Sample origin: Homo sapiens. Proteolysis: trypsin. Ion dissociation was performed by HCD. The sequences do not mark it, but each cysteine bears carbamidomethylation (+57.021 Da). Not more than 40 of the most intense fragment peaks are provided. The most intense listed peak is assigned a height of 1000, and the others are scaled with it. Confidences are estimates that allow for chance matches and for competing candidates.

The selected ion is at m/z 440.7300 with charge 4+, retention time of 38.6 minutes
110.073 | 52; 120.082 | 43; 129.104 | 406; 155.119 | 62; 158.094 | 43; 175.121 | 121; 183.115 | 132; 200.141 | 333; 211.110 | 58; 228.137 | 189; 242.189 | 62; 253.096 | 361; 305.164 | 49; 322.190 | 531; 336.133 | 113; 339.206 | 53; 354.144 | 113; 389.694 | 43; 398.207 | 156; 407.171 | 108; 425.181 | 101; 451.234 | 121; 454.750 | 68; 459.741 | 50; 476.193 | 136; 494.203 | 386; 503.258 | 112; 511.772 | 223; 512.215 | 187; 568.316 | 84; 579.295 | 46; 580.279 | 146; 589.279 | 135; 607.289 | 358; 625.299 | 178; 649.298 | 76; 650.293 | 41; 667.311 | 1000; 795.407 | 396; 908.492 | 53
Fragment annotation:
m/z 110.073: immonium H
m/z 120.082: immonium F
m/z 158.094: y1-NH3
m/z 175.121: y1
m/z 200.141: internal LN-CO
m/z 228.137: internal LN
m/z 242.189: internal LK
m/z 253.096: b2
m/z 305.164: y2-NH3
m/z 322.190: y2
m/z 336.133: b3-H2O
m/z 354.144: b3
m/z 389.694: y6-NH3²⁺
m/z 398.207: y6²⁺
m/z 407.171: b4-H2O
m/z 425.181: b4
m/z 451.234: y3
m/z 454.750: y7²⁺
m/z 494.203: b5-H2O
m/z 503.258: y8-NH3²⁺
m/z 511.772: y8²⁺
m/z 512.215: b5
m/z 568.316: y9²⁺
m/z 580.279: y4
m/z 607.289: b6-H2O
m/z 625.299: b6
m/z 649.298: y5-H2O
m/z 667.311: y5
m/z 795.407: y6
m/z 908.492: y7
Peptide matches: {"DHTASLLNLKSEEFR": "probable, 90%"}
Calculated mass: 1758.8901 Da; Matched intensity: 84%; Bonds covered: 13 of 14; Protein match: T-box transcription factor TBX20 (TBX20, Q9UMR3); Measured neutral mass: 1758.891 Da